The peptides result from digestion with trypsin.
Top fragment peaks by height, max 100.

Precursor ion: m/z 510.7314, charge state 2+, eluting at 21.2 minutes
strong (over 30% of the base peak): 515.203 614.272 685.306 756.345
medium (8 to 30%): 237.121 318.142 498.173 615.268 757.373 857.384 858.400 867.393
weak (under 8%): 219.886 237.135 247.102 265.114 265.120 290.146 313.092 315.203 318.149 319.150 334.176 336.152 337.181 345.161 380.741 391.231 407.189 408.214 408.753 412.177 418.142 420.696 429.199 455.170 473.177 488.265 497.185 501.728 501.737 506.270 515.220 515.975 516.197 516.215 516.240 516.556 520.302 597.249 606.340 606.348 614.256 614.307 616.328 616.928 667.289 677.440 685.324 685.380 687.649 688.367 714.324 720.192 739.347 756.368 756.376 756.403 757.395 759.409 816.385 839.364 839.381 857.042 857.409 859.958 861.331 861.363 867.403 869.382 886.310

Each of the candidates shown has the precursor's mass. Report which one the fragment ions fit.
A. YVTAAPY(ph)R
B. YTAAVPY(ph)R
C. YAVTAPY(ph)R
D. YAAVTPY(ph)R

Answer: B, YTAAVPY(ph)R. Matches among the b and y ions: 5 for A, 11 for B, 6 for C and 5 for D.

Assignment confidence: 0.99
Ions assigned: y6+ 756.345; y3+ 515.203; y5+ 685.306; y4+ 614.272; y7+ 857.384; b3-H2O+ 318.142; y3-NH3+ 498.173; a2+ 237.121; b5+ 506.270; prec-H2O++ 501.728; y2+ 418.142; y7++ 429.199; y4-NH3+ 597.249; b3+ 336.152; y7-H2O+ 839.381; b4+ 407.189; b2+ 265.120